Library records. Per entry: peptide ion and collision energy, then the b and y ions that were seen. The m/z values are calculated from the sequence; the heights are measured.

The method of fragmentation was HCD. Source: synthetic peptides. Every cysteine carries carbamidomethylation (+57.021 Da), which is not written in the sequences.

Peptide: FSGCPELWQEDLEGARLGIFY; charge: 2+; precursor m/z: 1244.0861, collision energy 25
> 182.081 / 1 = y1
> 235.108 / 19 = b2
> 292.129 / 10 = b3
> 329.150 / 29 = y2
> 442.234 / 2 = y3
> 452.160 / 79 = b4
> 499.255 / 3 = y4
> 549.213 / 6 = b5
> 612.339 / 11 = y5
> 678.255 / 41 = b6
> 768.440 / 57 = y6
> 791.339 / 64 = b7
> 839.477 / 17 = y7
> 848.920 / 1 = y14^2
> 896.499 / 100 = y8
> 905.462 / 1 = y15^2
> 938.420 / 3 = b16^2
> 977.419 / 43 = b8
> 994.962 / 4 = b17^2
> 1018.510 / 79 = y17^2
> 1023.473 / 6 = b18^2
> 1025.542 / 43 = y9
> 1080.015 / 13 = b19^2
> 1098.525 / 7 = y18^2
> 1105.477 / 15 = b9
> 1127.036 / 6 = y19^2
> 1138.625 / 32 = y10
> 1153.549 / 10 = b20^2
> 1170.552 / 1 = y20^2
> 1234.520 / 8 = b10
> 1253.652 / 37 = y11
> 1349.547 / 6 = b11
> 1382.695 / 46 = y12
> 1462.631 / 4 = b12
> 1510.754 / 67 = y13
> 1591.673 / 5 = b13
> 1648.695 / 1 = b14
> 1696.833 / 68 = y14
> 1719.732 / 3 = b15
> 1809.917 / 16 = y15
> 1875.833 / 3 = b16
> 1938.960 / 2 = y16

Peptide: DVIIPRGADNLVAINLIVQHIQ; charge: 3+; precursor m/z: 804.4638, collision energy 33
> 147.076 / 71 = y1
> 215.103 / 86 = b2
> 260.160 / 33 = y2
> 328.187 / 100 = b3
> 369.219 / 2 = y6^2
> 397.219 / 99 = y3
> 425.761 / 2 = y7^2
> 441.271 / 30 = b4
> 469.259 / 2 = b9^2
> 482.782 / 2 = y8^2
> 525.278 / 40 = y4
> 526.280 / 53 = b10^2
> 539.324 / 2 = y9^2
> 574.843 / 1 = y10^2
> 582.822 / 74 = b11^2
> 624.346 / 87 = y5
> 632.356 / 39 = b12^2
> 667.875 / 42 = b13^2
> 694.425 / 2 = b6
> 737.430 / 72 = y6
> 781.438 / 8 = b15^2
> 795.454 / 3 = y14^2
> 822.483 / 2 = b8
> 837.981 / 34 = b16^2
> 850.515 / 29 = y7
> 937.510 / 15 = b9
> 964.557 / 45 = y8
> 986.060 / 8 = y18^2
> 1051.553 / 52 = b10
> 1077.641 / 16 = y9
> 1099.144 / 5 = y20^2
> 1148.679 / 23 = y10
> 1164.637 / 53 = b11
> 1247.747 / 4 = y11
> 1263.706 / 20 = b12
> 1334.743 / 20 = b13

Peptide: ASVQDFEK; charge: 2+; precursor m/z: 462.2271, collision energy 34
> 147.113 / 40 = y1
> 159.076 / 50 = b2
> 258.145 / 31 = b3
> 276.155 / 31 = y2
> 333.658 / 2 = y5^2
> 383.193 / 7 = y6^2
> 423.224 / 67 = y3
> 538.251 / 78 = y4
> 648.299 / 43 = b6
> 666.309 / 100 = y5
> 765.378 / 71 = y6
> 852.410 / 49 = y7

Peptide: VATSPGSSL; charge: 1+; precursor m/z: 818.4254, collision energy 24
> 171.113 / 1 = b2
> 219.134 / 1 = y2
> 272.160 / 1 = b3
> 306.166 / 1 = y3
> 359.193 / 2 = b4
> 363.187 / 1 = y4
> 456.245 / 1 = b5
> 460.240 / 100 = y5
> 513.267 / 2 = b6
> 547.272 / 15 = y6
> 600.299 / 7 = b7
> 648.320 / 6 = y7
> 687.331 / 7 = b8
> 719.357 / 1 = y8

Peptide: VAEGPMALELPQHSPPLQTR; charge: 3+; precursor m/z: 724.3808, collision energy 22
> 171.113 / 76 = b2
> 175.119 / 4 = y1
> 300.155 / 29 = b3
> 356.211 / 3 = y6^2
> 357.177 / 34 = b4
> 468.257 / 5 = y8^2
> 580.812 / 36 = y10^2
> 585.270 / 3 = b6
> 637.354 / 32 = y11^2
> 656.307 / 9 = b7
> 687.348 / 9 = b13^2
> 701.875 / 37 = y12^2
> 711.415 / 22 = y6
> 730.864 / 7 = b14^2
> 758.418 / 74 = y13^2
> 769.391 / 5 = b8
> 793.936 / 48 = y14^2
> 798.447 / 9 = y7
> 859.456 / 9 = y15^2
> 907.983 / 93 = y16^2
> 936.493 / 100 = y17^2
> 1001.015 / 83 = y18^2
> 1011.518 / 7 = b10
> 1036.533 / 25 = y19^2
> 1160.617 / 6 = y10

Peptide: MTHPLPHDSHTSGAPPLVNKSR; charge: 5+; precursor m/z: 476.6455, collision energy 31
> 175.119 / 6 = y1
> 195.627 / 1 = y3^2
> 233.095 / 7 = b2
> 252.648 / 9 = y4^2
> 262.151 / 11 = y2
> 302.182 / 6 = y5^2
> 304.187 / 3 = y8^3
> 358.724 / 1 = y6^2
> 370.154 / 14 = b3
> 385.178 / 2 = b10^3
> 390.246 / 15 = y3
> 407.251 / 17 = y7^2
> 407.705 / 1 = b7^2
> 418.861 / 2 = b11^3
> 447.872 / 2 = b12^3
> 455.253 / 1 = y13^3
> 455.777 / 100 = y8^2
> 465.219 / 2 = b8^2
> 466.879 / 14 = b13^3
> 467.207 / 12 = b4
> 484.264 / 1 = y14^3
> 490.558 / 55 = b14^3
> 491.296 / 2 = y9^2
> 504.289 / 67 = y4
> 508.735 / 1 = b9^2
> 519.806 / 6 = y10^2
> 522.606 / 3 = y15^3
> 522.909 / 5 = b15^3
> 555.260 / 2 = b16^3
> 563.322 / 5 = y11^2
> 568.292 / 4 = y16^3
> 577.264 / 4 = b10^2
> 580.291 / 6 = b5
> 600.643 / 13 = y17^3
> 603.357 / 37 = y5
> 613.846 / 2 = y12^2
> 699.815 / 5 = b13^2
> 716.441 / 9 = y6
> 735.333 / 35 = b14^2
> 783.405 / 2 = y15^2
> 813.494 / 20 = y7
> 900.461 / 3 = y17^2
> 910.547 / 8 = y8
> 1016.462 / 1 = b9
> 1038.605 / 1 = y10
> 1125.637 / 1 = y11

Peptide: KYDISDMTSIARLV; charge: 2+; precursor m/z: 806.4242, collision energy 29
> 118.086 / 18 = y1
> 292.166 / 19 = b2
> 387.271 / 8 = y3
> 407.193 / 30 = b3
> 458.309 / 19 = y4
> 520.277 / 24 = b4
> 571.393 / 10 = y5
> 607.309 / 10 = b5
> 658.425 / 15 = y6
> 691.343 / 46 = b12^2
> 722.336 / 20 = b6
> 742.377 / 11 = y13^2
> 747.885 / 34 = b13^2
> 759.472 / 35 = y7
> 890.513 / 41 = y8
> 954.424 / 12 = b8
> 1005.540 / 31 = y9
> 1092.572 / 100 = y10
> 1205.656 / 29 = y11
> 1320.683 / 45 = y12
> 1483.746 / 18 = y13

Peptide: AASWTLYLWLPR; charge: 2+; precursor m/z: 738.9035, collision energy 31
> 143.081 / 10 = b2
> 175.119 / 22 = y1
> 230.114 / 15 = b3
> 272.172 / 67 = y2
> 385.256 / 41 = y3
> 517.241 / 7 = b5
> 571.335 / 56 = y4
> 684.419 / 58 = y5
> 793.388 / 7 = b7
> 847.482 / 100 = y6
> 960.567 / 64 = y7
> 1061.614 / 79 = y8
> 1247.693 / 12 = y9
> 1334.726 / 8 = y10